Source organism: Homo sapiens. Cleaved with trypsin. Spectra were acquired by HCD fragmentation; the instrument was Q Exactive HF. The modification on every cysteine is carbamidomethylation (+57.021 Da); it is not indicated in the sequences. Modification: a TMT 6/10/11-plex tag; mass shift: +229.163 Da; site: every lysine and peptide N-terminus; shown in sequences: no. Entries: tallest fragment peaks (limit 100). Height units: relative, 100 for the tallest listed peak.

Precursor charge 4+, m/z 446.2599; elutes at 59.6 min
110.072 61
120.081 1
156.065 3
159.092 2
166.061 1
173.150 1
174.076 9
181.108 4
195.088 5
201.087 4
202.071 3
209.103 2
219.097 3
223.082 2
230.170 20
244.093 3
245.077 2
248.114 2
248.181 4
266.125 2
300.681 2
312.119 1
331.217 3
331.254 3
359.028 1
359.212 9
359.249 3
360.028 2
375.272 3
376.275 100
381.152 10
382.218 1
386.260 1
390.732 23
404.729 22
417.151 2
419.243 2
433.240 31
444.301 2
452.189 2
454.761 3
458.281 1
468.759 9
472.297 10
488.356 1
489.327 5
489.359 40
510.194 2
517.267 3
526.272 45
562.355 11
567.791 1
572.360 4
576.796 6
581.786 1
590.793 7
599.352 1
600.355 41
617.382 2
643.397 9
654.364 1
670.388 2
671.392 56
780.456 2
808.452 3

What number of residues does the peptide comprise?
Its length is 12 residues.

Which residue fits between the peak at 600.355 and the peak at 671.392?
A gap of 71.037 fits alanine (A), residue mass 71.037.

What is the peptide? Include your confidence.
ELQAHGADELLK, 0.99

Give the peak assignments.
376.275 y1
489.359 y2
359.212 b1
472.297 b2
600.355 b3
671.392 b4
808.452 b5
404.729 b5^2+
433.240 b6^2+
468.759 b7^2+
526.272 b8^2+
590.793 b9^2+
359.249 y1-NH3
654.364 b4-NH3
517.267 b8-H2O^2+
581.786 b9-H2O^2+
331.217 a1
444.301 a2
572.360 a3
643.397 a4
780.456 a5
181.108 int AH-CO
195.088 int HG
209.103 int AH
244.093 int GAD
245.077 int DE
266.125 int AHG
381.152 int HGAD
110.072 immonium H
230.170 tag ion